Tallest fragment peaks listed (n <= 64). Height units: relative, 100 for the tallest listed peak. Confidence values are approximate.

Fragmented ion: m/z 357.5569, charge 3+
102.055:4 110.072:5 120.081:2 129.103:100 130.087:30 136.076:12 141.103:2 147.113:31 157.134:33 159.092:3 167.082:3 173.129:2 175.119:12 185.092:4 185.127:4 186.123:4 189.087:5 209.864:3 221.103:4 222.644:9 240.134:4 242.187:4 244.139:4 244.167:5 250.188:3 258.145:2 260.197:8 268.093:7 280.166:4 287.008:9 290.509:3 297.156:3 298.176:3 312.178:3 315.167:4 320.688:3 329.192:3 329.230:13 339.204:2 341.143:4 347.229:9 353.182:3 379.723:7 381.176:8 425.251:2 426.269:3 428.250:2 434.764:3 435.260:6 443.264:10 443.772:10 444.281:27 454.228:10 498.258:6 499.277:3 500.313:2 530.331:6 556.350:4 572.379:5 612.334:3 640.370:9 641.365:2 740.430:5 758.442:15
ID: ALKGEKPSLK (0.99)
Modified residues: none
Calculated mass: 1069.6495 Da
Protein: Peroxiredoxin (cotE, Q18BV5)
Residues: 428-437
Interpreted peaks: 102.055: imm. E; 129.103: y(1)-H2O; 130.087: y(1)-NH3; 147.113: y(1); 157.134: a(2); 185.127: b(2); 222.644: y(4)++; 242.187: y(2)-H2O; 260.197: y(2); 280.166: internal-PSL-H2O; 297.156: internal-KGE-H2O; 298.176: internal-PSL; 315.167: internal-KGE; 347.229: y(3); 379.723: y(7)++; 426.269: y(4)-H2O; 428.250: internal-LKGE; 434.764: y(8)-H2O++; 435.260: y(8)-NH3++; 443.264: internal-KGEK; 443.772: y(8)++; 444.281: y(4); 500.313: y(9)++; 572.379: y(5); 740.430: y(7)-H2O; 758.442: y(7)

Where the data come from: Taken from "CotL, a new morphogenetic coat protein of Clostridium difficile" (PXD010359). The sample was prepared from Clostridioides difficile 630. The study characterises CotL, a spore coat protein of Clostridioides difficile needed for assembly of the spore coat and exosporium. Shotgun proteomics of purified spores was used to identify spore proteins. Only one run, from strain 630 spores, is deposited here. The sample: strain: 630; material: spores; extract: total spore proteins, urea 8 M. The peptides come from proteins digested with trypsin. Instrument: Q Exactive HF; fragmentation: HCD.